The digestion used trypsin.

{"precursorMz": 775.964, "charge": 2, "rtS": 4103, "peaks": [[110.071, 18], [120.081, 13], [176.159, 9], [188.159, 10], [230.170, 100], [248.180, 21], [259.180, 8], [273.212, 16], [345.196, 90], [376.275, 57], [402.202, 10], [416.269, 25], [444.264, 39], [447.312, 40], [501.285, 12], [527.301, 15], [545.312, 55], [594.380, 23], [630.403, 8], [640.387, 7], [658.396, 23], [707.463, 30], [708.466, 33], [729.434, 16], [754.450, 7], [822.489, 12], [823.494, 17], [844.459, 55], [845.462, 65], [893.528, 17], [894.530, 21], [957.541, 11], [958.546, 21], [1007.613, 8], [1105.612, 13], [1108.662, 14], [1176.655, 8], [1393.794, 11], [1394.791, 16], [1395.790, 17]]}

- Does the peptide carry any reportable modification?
  Yes, this peptide has a TMT 6/10/11-plex tag on the N-terminus and a TMT 6/10/11-plex tag on K10.

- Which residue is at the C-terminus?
  Lysine, written K.

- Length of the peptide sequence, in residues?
  The peptide is 10 residues long.

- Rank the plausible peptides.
  (tmt)-DVTIADLFAK(tmt) [near certain]

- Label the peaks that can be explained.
  imm(F): 120.081
whole tag: 230.170
b(1): 345.196
y(1): 376.275
a(2): 416.269
b(2): 444.264
y(2): 447.312
b(3)-H2O: 527.301
b(3): 545.312
y(3): 594.380
a(4): 630.403
b(4)-H2O: 640.387
b(4): 658.396
y(4): 707.463
b(5): 729.434
y(5): 822.489
b(6): 844.459
y(6): 893.528
b(7): 957.541

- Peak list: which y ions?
  y1, y2, y3, y4, y5 and y6.

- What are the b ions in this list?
  b1, b2, b3, b4, b5, b6 and b7.

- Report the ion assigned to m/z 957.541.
  What appears at m/z 957.541 is b(7), namely the first 7 residues (DVTIADL), charge 1+.